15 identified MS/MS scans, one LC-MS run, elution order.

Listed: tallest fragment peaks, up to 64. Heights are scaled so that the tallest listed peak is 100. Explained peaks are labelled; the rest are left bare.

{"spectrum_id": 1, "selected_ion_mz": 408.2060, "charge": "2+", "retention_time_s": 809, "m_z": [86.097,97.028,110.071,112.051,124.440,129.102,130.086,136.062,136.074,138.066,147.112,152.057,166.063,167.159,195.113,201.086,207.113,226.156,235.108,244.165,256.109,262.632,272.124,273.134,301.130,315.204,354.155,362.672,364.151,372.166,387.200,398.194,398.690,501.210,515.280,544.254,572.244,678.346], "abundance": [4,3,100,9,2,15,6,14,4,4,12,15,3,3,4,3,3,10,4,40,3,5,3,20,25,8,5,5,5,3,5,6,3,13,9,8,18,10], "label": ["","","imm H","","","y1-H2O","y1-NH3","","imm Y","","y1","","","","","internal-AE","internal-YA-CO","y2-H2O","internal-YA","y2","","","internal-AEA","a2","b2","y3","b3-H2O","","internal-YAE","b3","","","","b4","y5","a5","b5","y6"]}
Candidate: HYAEAPK (high)
Formula: C37H54N10O11
Share of listed intensity explained: 79%
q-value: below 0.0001
Neutral mass: 814.397 Da

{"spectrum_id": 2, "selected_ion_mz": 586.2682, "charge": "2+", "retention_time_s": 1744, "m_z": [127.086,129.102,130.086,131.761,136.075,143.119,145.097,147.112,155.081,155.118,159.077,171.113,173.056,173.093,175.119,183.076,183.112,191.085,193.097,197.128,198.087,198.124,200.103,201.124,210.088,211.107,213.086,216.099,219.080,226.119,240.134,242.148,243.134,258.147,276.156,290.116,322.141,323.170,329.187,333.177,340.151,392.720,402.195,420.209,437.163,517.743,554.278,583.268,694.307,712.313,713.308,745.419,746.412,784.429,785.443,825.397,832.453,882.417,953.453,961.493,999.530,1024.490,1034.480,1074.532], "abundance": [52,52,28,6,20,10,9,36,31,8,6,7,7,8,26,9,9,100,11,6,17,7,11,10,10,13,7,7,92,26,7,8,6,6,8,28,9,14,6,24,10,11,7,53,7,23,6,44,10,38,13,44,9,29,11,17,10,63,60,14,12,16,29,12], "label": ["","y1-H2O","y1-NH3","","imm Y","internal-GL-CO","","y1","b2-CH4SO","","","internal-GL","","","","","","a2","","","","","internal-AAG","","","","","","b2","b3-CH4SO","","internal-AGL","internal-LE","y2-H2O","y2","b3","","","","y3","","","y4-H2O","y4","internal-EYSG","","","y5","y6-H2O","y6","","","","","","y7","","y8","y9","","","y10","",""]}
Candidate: M[Oxidation]AAGLEYSGEK (high)
Formula: C49H78N12O19S
Share of listed intensity explained: 62%
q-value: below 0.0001
Neutral mass: 1170.522 Da

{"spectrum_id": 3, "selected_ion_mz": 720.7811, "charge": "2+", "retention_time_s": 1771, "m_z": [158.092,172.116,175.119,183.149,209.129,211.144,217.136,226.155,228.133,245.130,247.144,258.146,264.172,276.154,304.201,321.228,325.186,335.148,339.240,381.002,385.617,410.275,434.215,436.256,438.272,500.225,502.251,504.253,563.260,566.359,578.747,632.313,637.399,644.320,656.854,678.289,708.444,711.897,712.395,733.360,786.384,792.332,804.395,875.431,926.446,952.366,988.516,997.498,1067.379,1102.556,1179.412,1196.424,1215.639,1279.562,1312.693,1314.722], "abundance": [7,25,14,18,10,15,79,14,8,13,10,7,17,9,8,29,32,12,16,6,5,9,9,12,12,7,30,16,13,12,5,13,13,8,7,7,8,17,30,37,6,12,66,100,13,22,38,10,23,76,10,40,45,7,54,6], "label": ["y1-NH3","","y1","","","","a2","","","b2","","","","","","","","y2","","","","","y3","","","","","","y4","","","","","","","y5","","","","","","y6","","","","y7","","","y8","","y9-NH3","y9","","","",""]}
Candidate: MIEDC[Carbamidomethyl]NDEVC[Carbamidomethyl]R (high)
Formula: C54H89N17O23S3
Share of listed intensity explained: 23%
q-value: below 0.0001
Neutral mass: 1439.548 Da
Looks chimeric with: KPLNLAATQGGASGR (2+), giving 226.155 = b2; 339.240 = b3; 504.253 = y6; 632.313 = y7; 637.399 = b6; 733.360 = y8; 804.395 = y9; 875.431 = y10; 988.516 = y11; 1102.556 = y12; 1215.639 = y13; 1312.693 = y14

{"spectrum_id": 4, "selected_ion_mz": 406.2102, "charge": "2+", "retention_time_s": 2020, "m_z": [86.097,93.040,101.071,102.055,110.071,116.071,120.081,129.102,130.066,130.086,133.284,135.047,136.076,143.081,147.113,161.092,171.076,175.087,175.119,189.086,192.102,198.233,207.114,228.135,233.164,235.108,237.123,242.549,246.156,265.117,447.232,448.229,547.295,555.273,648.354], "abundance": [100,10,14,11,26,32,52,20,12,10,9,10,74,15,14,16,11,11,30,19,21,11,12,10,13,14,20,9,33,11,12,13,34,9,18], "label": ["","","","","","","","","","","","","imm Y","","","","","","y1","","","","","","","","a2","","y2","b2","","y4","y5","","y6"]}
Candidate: YTVAMAR (high)
Formula: C35H58N10O10S
Share of listed intensity explained: 32%
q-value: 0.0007
Neutral mass: 810.406 Da

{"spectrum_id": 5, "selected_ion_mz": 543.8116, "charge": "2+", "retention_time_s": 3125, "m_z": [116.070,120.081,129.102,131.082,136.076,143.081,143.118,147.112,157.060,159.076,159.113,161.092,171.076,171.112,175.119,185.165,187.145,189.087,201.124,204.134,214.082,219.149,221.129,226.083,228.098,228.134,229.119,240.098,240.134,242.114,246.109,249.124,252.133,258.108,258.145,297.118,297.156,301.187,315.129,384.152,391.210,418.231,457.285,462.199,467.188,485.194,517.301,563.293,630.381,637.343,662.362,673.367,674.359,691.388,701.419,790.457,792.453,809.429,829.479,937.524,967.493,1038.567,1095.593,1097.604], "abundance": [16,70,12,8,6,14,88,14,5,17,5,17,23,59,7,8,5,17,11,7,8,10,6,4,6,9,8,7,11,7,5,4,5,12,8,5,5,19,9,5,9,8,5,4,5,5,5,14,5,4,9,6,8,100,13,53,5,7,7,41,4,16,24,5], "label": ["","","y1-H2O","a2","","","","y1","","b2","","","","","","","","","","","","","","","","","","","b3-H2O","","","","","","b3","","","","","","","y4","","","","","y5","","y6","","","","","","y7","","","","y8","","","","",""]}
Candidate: ASVQALVAAEK (fairly high)
Formula: C47H83N13O16
Share of listed intensity explained: 12%
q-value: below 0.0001
Neutral mass: 1085.609 Da
Looks chimeric with: VASTSSGTFVFSRPGK (3+), giving 171.112 = b2; 204.134 = y2; 301.187 = y3; 457.285 = y4; 691.388 = y6; 790.457 = y7; 937.524 = y8; 1038.567 = y9; 1095.593 = y10

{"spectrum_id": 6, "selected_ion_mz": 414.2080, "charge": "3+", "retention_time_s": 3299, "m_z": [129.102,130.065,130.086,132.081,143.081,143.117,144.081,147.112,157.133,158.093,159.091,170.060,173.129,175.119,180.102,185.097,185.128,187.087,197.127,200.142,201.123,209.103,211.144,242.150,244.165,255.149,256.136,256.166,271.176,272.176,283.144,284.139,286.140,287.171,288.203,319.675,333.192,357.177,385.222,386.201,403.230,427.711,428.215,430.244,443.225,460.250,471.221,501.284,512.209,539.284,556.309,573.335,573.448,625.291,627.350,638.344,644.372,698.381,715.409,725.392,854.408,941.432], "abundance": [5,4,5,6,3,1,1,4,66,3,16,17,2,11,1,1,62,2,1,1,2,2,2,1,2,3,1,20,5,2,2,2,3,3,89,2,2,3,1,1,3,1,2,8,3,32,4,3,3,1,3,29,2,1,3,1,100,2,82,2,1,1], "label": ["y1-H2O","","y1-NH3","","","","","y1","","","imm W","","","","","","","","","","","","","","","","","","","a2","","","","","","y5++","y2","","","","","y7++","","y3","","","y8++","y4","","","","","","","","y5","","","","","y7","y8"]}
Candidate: WLSSEHAPWK (fairly high)
Formula: C59H81N15O15
Share of listed intensity explained: 8%
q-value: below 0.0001
Neutral mass: 1239.602 Da

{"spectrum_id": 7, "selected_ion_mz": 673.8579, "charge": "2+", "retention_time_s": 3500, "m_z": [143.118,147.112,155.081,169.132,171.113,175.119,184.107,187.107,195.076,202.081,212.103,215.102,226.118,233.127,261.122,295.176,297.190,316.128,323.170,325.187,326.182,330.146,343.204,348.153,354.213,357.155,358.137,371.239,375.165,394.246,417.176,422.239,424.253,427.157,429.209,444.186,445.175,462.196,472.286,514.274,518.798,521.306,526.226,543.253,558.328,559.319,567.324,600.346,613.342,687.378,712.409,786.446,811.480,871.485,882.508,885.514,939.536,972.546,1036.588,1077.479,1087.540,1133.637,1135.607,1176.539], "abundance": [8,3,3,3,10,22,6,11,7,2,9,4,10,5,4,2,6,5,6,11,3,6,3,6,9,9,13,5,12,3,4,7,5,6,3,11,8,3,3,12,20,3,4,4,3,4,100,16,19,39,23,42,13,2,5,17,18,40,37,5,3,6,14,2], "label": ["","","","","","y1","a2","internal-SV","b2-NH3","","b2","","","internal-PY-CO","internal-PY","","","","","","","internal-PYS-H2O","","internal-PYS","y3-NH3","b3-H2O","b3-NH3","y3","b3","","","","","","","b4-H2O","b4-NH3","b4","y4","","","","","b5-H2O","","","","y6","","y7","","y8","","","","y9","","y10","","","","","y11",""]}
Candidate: NPYSVVSGATPVR (high)
Formula: C59H95N17O19
Share of listed intensity explained: 46%
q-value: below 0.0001
Neutral mass: 1345.701 Da
Looks chimeric with: DVPPGAVVVGNPAR (2+), giving 215.102 = b2; 514.274 = y5; 613.342 = y6; 712.409 = y7; 811.480 = y8; 882.508 = y9; 939.536 = y10; 1036.588 = y11; 1133.637 = y12

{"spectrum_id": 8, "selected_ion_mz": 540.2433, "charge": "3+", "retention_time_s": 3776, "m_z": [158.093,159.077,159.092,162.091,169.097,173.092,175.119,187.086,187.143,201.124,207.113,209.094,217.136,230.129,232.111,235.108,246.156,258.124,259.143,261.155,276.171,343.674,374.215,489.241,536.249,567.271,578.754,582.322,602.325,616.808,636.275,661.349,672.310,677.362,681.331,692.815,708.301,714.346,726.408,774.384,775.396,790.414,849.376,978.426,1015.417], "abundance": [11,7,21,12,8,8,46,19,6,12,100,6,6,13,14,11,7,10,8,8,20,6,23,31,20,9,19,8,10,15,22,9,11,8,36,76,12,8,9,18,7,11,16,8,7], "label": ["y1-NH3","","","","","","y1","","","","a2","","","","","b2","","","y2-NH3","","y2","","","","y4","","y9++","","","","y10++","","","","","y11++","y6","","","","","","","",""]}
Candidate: SFLDRYEGDEMTR (high)
Formula: C68H103N19O25S
Share of listed intensity explained: 46%
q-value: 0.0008
Neutral mass: 1617.708 Da

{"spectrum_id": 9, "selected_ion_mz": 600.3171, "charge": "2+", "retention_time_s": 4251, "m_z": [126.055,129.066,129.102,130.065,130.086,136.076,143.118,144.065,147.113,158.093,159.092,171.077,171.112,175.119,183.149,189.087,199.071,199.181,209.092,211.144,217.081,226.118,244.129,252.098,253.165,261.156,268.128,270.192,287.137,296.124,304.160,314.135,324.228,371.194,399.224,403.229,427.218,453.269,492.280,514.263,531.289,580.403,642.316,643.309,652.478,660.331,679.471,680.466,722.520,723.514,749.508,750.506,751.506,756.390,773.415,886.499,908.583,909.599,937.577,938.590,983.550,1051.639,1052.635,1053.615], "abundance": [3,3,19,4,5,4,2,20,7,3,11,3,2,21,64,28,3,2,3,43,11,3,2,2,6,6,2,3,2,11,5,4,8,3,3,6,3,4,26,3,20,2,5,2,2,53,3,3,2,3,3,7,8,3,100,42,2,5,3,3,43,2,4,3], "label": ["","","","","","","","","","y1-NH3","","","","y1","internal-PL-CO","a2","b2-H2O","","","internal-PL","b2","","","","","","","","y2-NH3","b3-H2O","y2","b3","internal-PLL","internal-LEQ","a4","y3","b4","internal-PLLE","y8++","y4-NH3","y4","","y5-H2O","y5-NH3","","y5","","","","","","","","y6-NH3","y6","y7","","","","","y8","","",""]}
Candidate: DTPLLEQVER (high)
Formula: C51H86N14O19
Share of listed intensity explained: 75%
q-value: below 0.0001
Neutral mass: 1198.620 Da

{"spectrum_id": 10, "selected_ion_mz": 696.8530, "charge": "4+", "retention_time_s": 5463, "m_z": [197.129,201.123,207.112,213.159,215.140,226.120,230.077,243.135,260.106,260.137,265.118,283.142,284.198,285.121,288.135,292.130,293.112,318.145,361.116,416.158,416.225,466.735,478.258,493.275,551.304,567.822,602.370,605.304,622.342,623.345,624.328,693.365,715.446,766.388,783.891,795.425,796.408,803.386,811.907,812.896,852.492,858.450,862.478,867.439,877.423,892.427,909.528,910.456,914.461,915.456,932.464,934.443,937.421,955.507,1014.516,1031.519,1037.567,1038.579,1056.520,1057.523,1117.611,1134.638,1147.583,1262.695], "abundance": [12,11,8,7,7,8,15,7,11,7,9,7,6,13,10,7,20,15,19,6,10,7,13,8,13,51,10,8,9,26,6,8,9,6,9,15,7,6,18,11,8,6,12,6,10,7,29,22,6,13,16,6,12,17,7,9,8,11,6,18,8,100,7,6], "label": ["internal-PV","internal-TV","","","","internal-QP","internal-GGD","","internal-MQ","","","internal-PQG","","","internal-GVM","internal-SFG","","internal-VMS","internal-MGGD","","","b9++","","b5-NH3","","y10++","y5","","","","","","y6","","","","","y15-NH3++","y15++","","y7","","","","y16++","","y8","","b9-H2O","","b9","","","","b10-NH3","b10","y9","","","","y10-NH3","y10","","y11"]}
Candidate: QGKPVMSFGVMGGDMQPQGHLQTVVR (fairly high)
Formula: C119H194N36O35S3
Share of listed intensity explained: 54%
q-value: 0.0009
Neutral mass: 2783.383 Da

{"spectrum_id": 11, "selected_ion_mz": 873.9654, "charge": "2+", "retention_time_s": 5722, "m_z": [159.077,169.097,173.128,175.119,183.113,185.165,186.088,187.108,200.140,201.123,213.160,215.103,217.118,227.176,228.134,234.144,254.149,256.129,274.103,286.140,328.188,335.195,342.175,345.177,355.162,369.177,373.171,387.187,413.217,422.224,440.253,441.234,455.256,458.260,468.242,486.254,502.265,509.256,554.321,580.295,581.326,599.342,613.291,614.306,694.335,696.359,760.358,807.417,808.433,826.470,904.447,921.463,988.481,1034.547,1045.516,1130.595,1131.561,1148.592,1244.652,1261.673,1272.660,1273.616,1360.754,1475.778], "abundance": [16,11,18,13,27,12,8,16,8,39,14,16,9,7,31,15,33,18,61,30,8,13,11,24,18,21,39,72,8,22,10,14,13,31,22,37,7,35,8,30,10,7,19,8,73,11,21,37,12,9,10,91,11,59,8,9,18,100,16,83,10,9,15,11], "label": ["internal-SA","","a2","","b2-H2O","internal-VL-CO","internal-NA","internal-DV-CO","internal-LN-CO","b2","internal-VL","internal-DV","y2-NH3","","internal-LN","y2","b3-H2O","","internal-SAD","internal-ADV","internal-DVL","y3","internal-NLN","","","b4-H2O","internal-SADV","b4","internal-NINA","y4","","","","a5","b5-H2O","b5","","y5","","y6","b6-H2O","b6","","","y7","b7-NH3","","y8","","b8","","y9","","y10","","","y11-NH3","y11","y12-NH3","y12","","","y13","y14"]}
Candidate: LSADVLNLNINASSTSK (high)
Formula: C73H127N21O28
Share of listed intensity explained: 83%
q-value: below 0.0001
Neutral mass: 1745.916 Da

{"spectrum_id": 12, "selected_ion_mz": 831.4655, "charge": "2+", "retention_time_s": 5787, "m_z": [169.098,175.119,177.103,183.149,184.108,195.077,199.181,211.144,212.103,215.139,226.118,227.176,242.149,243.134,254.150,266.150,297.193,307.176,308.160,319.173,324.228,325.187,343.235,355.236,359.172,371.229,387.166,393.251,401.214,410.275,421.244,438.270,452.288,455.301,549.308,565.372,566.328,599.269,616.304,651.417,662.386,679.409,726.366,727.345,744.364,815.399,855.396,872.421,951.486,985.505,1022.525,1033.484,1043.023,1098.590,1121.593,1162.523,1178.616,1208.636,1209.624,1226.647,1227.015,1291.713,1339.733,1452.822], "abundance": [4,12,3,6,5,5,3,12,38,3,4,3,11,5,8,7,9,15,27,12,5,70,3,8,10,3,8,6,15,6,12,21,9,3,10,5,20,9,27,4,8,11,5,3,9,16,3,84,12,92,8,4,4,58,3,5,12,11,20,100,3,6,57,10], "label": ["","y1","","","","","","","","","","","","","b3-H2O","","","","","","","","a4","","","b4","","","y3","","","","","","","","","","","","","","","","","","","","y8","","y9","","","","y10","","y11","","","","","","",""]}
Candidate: LSAVLGVAPQPLDPER (fairly high)
Formula: C74H124N20O23
Share of listed intensity explained: 8%
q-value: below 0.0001
Neutral mass: 1660.916 Da
Looks chimeric with: NPLIQIIGAQPAEGSR (2+), giving 212.103 = b2; 319.173 = y3; 325.187 = b3; 438.270 = b4; 566.328 = b5; 616.304 = y6; 679.409 = b6; 744.364 = y7; 815.399 = y8; 872.421 = y9; 985.505 = y10; 1098.590 = y11; 1226.647 = y12; 1339.733 = y13; 1452.822 = y14

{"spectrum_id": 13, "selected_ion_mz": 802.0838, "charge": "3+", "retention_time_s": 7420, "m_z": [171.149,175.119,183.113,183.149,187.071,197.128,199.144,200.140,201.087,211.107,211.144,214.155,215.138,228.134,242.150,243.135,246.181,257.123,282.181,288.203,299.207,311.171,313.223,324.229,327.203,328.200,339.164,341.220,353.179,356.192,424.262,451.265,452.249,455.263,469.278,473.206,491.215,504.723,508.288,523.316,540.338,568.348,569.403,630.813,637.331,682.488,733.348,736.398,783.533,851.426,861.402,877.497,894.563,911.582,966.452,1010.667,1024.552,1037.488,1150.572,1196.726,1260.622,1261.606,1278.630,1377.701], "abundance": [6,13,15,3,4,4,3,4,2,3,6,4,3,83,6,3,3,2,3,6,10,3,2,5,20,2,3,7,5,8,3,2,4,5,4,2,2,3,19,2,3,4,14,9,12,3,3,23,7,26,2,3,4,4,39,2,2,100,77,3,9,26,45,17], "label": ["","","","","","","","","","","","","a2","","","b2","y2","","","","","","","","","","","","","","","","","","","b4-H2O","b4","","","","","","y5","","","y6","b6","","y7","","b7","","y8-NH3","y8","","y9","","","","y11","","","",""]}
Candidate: LETM[Oxidation]LEQM[Oxidation]AEGEVQTLPLIVK (fairly high)
Formula: C104H178N24O36S2
Share of listed intensity explained: 8%
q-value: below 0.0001
Neutral mass: 2403.230 Da
Looks chimeric with: GAVVQLADDVEGYLR (2+), giving 175.119 = y1; 228.134 = b3; 288.203 = y2; 327.203 = b4; 451.265 = y3; 455.263 = b5; 508.288 = y4; 568.348 = b6; 637.331 = y5; 736.398 = y6; 851.426 = y7; 966.452 = y8; 1037.488 = y9; 1150.572 = y10; 1278.630 = y11; 1377.701 = y12

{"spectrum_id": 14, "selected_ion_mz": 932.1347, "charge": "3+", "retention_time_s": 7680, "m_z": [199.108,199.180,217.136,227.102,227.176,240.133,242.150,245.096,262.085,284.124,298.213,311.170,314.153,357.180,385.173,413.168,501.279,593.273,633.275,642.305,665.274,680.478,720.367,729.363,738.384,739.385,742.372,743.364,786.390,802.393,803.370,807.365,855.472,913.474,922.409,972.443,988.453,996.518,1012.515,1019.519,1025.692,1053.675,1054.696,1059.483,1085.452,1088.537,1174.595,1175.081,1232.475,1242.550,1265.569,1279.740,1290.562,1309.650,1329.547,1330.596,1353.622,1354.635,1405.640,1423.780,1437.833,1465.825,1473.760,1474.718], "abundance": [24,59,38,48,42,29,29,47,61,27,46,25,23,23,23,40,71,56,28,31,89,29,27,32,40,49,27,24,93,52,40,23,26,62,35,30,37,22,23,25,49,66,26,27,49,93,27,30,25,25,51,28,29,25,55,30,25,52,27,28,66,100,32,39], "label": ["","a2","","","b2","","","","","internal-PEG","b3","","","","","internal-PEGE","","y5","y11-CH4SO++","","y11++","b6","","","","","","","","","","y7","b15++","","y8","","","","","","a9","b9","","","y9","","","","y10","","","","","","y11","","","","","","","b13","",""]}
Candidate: LLAIIRPYLPEGEPM[Oxidation]YDVDAMTDR (fairly high)
Formula: C124H196N30O39S2
Share of listed intensity explained: 33%
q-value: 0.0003
Neutral mass: 2793.382 Da

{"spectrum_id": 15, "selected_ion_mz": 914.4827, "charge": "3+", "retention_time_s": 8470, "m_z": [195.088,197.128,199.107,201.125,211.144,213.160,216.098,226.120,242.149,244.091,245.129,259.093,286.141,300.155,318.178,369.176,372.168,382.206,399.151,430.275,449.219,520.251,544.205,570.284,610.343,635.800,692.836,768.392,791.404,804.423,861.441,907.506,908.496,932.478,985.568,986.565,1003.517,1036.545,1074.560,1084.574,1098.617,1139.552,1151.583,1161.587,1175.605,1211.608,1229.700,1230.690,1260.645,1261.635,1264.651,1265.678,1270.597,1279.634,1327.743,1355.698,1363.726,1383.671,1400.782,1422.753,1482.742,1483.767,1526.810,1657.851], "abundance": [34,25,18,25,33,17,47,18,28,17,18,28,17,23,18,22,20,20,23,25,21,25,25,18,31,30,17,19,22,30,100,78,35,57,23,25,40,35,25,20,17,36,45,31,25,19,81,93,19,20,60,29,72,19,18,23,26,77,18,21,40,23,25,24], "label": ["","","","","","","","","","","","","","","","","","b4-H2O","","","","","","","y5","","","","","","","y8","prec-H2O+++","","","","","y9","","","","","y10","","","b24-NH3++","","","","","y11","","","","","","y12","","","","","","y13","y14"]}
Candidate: LASQIGSGLTGVMYVLDEPSIGLHQR (fairly high)
Formula: C120H197N33O38S
Share of listed intensity explained: 20%
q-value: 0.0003
Neutral mass: 2740.426 Da

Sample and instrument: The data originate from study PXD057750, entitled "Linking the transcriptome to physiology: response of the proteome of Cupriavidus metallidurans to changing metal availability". Sampled organism(s): Cupriavidus metallidurans CH34. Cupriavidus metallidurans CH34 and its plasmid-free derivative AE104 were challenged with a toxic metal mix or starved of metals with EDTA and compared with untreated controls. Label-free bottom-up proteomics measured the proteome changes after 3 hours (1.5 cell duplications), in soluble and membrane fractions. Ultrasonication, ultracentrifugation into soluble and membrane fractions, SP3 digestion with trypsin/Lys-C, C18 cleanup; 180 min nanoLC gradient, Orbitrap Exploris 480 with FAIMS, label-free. Experimental condition: medium: Tris-buffered mineral salt medium with sodium gluconate. The digestion used trypsin. Acquisition: HCD on Orbitrap Exploris 480.